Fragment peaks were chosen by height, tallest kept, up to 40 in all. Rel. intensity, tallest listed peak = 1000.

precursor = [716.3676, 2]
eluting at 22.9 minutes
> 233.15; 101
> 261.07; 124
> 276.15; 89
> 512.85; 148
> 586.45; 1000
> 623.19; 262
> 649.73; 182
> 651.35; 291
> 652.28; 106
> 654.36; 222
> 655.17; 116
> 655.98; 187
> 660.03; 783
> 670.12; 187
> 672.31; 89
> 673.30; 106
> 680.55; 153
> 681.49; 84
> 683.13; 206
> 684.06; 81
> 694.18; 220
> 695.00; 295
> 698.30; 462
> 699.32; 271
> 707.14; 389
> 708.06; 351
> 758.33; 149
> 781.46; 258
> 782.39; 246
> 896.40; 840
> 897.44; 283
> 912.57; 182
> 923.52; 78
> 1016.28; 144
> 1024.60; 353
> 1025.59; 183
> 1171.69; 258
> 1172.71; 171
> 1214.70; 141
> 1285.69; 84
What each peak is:
y10++: 586.45
y8: 896.40
y11++: 660.03
precursor-H2O++: 707.14
y9: 1024.60
b5: 651.35
y8 M+1: 897.44
y5: 623.19
y10: 1171.69
y7: 781.46
y6: 694.18
y9 M+1: 1025.59
y10 M+1: 1172.71
y9++: 512.85
b10: 1214.70
b2: 261.07
b5 M+1: 652.28
a2: 233.15
b11: 1285.69
b8: 923.52
Call: IFFKDSANYQAK 99%
Modifications: none
Chemical formula: C67H98N16O19
Calculated monoisotopic mass: 1430.7194 Da
Mass error: +0.9 ppm
Intensity explained: 62%
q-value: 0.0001
Source protein: Lipoteichoic acid synthase (ltaS, Q99VQ4)
Organism: Staphylococcus aureus
Observed mass: 1430.721 Da
Residues whose order the peaks leave open: Y9-Q10

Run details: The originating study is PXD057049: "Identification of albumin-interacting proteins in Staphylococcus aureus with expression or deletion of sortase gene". Sample source (organism): Staphylococcus aureus. Experimental condition: genotype: wild type; treatment: albumin bait; extract: albumin pull-down. For digestion, trypsin was used. Acquisition details: instrument LTQ Orbitrap Elite, fragmentation CID. Fragment m/z values are accurate only to about 0.5.